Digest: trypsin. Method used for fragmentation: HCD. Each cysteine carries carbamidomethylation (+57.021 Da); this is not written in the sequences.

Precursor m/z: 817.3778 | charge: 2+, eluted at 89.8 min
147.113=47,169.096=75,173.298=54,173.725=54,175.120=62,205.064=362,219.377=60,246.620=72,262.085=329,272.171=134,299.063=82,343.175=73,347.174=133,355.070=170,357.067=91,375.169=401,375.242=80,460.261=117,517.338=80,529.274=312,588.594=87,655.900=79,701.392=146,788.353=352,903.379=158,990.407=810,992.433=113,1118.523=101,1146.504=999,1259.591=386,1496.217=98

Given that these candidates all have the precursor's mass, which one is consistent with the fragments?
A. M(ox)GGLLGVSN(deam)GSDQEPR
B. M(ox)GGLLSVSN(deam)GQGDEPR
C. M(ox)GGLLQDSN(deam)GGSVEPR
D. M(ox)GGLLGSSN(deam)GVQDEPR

Option: A; peptide: M(ox)GGLLGVSN(deam)GSDQEPR. Per candidate, the matched b and y ions number 11 for A, 8 for B, 8 for C and 8 for D.

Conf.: near certain, 99%
Fragment assignments: y1 (175.120), b2 (205.064), b3 (262.085), y2 (272.171), a4 (347.174), b4 (375.169), y4 (529.274), y7 (788.353), y8 (903.379), y9 (990.407), y11 (1146.504), y12 (1259.591)